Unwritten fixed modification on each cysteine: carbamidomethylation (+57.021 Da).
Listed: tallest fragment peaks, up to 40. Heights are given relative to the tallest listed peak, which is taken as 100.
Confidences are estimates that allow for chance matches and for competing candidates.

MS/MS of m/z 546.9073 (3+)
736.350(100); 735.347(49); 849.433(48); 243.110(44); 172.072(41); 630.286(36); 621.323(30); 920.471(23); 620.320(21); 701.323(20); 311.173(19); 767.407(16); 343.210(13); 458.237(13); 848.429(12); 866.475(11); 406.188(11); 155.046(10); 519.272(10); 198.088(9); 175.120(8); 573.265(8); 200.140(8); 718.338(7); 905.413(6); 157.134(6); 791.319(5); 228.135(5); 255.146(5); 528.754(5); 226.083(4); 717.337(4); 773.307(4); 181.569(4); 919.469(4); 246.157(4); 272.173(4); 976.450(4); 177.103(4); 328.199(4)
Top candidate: GSGMCK[+42.0106]AGFAGDDAPR
Conf.: 55%
Also possible: [+42.0106]-GSGMCKAGFAGDDAPR, probability 45%
The peaks do not settle the modification site.
Taxon: Saccharomyces cerevisiae
Neutral mass: 1637.700 Da
Assigned peaks for the leading candidate: 175.12 (y1+ +R) | 272.17 (y2+ +P) | 343.21 (y3+ +A) | 458.24 (y4+ +D) | 573.27 (y5+ +D) | 630.29 (y6+ +G) | 701.32 (y7+ +A) | 905.41 (y9+ +GF) | 976.45 (y10+ +A) | 791.32 (b8+) | 255.15 (y2-NH3+) | 773.31 (b8-H2O+)

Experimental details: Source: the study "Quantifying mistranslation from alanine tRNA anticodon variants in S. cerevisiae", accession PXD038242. The sample comes from Saccharomyces cerevisiae. The sample: material: cells; medium: medium lacking leucine and uracil. Cleaved with trypsin. The spectra come from Orbitrap Eclipse, and fragmentation was by HCD.